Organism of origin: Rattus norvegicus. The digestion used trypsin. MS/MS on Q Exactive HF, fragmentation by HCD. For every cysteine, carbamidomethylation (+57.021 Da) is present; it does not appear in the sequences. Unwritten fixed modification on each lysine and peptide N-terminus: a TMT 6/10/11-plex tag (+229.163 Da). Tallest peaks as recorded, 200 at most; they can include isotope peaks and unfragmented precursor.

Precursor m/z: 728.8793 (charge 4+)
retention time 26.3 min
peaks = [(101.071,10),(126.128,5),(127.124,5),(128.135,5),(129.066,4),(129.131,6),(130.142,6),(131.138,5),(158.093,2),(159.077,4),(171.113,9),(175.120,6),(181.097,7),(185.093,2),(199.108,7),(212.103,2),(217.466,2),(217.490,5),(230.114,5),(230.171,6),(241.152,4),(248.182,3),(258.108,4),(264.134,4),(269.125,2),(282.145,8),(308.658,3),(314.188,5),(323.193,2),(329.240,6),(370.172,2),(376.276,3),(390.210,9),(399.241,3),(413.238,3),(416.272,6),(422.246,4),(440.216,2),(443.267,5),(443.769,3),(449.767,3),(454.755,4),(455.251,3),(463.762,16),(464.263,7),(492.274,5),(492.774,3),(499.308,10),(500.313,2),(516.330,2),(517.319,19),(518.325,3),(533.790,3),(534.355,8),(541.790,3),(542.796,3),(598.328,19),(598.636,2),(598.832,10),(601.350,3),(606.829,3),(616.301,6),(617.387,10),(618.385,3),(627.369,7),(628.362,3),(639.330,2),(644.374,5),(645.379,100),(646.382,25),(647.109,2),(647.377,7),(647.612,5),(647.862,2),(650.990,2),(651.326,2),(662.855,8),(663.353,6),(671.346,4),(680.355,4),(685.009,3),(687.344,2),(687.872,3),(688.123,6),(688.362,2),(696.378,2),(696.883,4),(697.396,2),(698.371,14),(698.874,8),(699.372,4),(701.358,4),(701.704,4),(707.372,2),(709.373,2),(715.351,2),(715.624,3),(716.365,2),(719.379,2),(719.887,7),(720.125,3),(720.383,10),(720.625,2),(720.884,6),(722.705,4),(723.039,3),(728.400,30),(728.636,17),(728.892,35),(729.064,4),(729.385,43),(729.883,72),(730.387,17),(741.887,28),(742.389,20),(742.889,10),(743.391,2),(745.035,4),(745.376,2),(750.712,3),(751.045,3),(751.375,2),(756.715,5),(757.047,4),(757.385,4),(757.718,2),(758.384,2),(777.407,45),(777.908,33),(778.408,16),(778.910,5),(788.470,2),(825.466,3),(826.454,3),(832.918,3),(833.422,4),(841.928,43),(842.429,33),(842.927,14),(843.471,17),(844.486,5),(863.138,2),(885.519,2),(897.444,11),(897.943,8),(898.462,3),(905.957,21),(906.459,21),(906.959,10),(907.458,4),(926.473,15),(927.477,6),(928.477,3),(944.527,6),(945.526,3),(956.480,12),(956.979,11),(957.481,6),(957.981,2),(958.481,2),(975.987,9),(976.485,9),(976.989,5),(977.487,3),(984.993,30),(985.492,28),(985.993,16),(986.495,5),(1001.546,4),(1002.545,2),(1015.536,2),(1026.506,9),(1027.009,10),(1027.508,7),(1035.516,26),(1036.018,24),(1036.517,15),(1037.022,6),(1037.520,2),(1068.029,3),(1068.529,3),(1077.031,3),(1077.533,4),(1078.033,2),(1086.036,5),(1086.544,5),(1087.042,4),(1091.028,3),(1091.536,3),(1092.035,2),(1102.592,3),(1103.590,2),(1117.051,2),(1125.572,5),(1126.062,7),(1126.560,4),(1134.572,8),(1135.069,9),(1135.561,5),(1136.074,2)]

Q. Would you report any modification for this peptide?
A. No.

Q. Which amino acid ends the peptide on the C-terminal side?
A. Arginine, symbol R.

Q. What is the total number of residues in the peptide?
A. Residue count: 27.

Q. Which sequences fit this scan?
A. VSTQPTTGTQEASAELRPAAAPESGAR
Probability: 99%

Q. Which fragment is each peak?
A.
imm. Q	101.071
reporter ion	126.128
reporter ion	127.124
reporter ion	128.135
int GA	129.066
reporter ion	129.131
reporter ion	130.142
reporter ion	131.138
y1-NH3+	158.093
int TG	159.077
int PT-CO	171.113
y1+	175.120
int PT-H2O	181.097
int PT	199.108
int TQ-H2O	212.103
int TQ	230.114
whole tag	230.171
int QE	258.108
y6++	308.658
b1+	329.240
y4+	390.210
b2+	416.272
b3-H2O+	499.308
b3-H2O+ iso1	500.313
b3+	517.319
b3+ iso1	518.325
y11++	541.790
y12++	598.328
y12++ iso1	598.832
y6+	616.301
a4+	617.387
a4+ iso1	618.385
b4-H2O+	627.369
b4+	645.379
b4+ iso1	646.382
y13++	662.855
y13++ iso1	663.353
y7+	687.344
y14++	698.371
y14++ iso1	698.874
y14++ iso2	699.372
y15++	741.887
y15++ iso1	742.389
y15++ iso2	742.889
y15++ iso3	743.391
y23+++	756.715
y23+++ iso1	757.047
y23+++ iso2	757.385
y23+++ iso3	757.718
y16++	777.407
y16++ iso1	777.908
y16++ iso2	778.408
y16++ iso3	778.910
b6-H2O+	825.466
b6-NH3+	826.454
y17-H2O++	832.918
y17-NH3++	833.422
y17++	841.928
y17++ iso1	842.429
y17++ iso2	842.927
b6+	843.471
y18-NH3++	897.444
y18-NH3++ iso1	897.943
y18++	905.957
y18++ iso1	906.459
y18++ iso2	906.959
y18++ iso3	907.458
y10+	926.473
y10+ iso1	927.477
y10+ iso2	928.477
b7+	944.527
b7+ iso1	945.526
y19++	956.480
y19++ iso1	956.979
y19++ iso2	957.481
y19++ iso3	957.981
y20-H2O++	975.987
y20-H2O++ iso1	976.485
y20-H2O++ iso2	976.989
y20-H2O++ iso3	977.487
y20++	984.993
y20++ iso1	985.492
y20++ iso2	985.993
y20++ iso3	986.495
b8+	1001.546
b8+ iso1	1002.545
y21-H2O++	1026.506
y21-H2O++ iso1	1027.009
y21-H2O++ iso2	1027.508
y21++	1035.516
y21++ iso1	1036.018
y21++ iso2	1036.517
y21++ iso3	1037.022
y22-H2O++	1077.031
y22-H2O++ iso1	1077.533
y22-H2O++ iso2	1078.033
y22++	1086.036
y22++ iso1	1086.544
y22++ iso2	1087.042
b9+	1102.592
b9+ iso1	1103.590
y23-H2O++	1125.572
y23++	1134.572
y23++ iso1	1135.069
y23++ iso2	1135.561